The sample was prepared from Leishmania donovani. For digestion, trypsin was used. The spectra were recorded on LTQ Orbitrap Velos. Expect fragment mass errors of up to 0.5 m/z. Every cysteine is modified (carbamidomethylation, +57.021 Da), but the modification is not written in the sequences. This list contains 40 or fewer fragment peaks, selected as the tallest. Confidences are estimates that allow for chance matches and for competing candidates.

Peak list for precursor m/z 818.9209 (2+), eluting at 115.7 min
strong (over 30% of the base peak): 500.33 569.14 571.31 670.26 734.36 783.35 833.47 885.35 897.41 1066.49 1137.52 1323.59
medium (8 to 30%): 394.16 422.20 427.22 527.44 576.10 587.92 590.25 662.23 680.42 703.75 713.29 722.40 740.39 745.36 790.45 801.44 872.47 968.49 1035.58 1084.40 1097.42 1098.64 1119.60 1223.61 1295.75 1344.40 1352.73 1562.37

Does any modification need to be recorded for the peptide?
No, there is none to report.

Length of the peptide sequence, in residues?
The peptide is 14 residues long.

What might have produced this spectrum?
1. VLTPEEAYYAPVER	very strong

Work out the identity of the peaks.
| m/z | ion |
|---|---|
| 500.33 | y4 |
| 571.31 | y5 |
| 662.23 | y11^2 |
| 713.29 | y12^2 |
| 722.40 | b7-H2O |
| 734.36 | y6 |
| 740.39 | b7 |
| 885.35 | b8-H2O |
| 897.41 | y7 |
| 968.49 | y8 |
| 1066.49 | b9 |
| 1097.42 | y9 |
| 1119.60 | b10-H2O |
| 1137.52 | b10 |
| 1323.59 | y11 |

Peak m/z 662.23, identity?
You are looking at y11^2 at m/z 662.23, which corresponds to the last 11 residues (PEEAYYAPVER), charge 2+.

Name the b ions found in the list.
b7, b9 and b10.

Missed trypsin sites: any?
No missed cleavages.